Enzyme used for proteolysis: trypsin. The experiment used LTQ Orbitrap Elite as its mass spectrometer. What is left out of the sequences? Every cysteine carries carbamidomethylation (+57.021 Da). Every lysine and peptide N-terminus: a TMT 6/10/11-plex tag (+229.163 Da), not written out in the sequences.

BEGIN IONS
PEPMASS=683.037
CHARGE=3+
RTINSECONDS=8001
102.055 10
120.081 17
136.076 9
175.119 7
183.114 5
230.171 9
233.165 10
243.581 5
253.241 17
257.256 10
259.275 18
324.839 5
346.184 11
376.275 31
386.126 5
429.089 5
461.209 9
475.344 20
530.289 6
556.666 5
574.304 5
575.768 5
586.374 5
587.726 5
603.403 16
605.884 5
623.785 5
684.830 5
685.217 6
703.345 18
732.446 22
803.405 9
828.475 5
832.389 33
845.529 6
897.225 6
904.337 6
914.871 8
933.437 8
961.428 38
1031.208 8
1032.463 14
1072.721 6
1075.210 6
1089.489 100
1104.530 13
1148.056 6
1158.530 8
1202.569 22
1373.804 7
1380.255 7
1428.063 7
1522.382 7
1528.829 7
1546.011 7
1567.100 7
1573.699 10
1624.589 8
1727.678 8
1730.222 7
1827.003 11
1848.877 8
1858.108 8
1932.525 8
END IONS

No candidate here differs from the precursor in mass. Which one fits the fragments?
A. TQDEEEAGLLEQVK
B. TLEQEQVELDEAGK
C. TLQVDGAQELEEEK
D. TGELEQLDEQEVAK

Best fit: A

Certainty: very high, 99%
Peak assignments:
102.055  Imm-E
230.171  intact tag
376.275  y1
475.344  y2
574.304  b3
586.374  y3-NH3
603.403  y3
703.345  b4
732.446  y4
832.389  b5
845.529  y5
933.437  a6
961.428  b6
1032.463  b7
1089.489  b8
1202.569  b9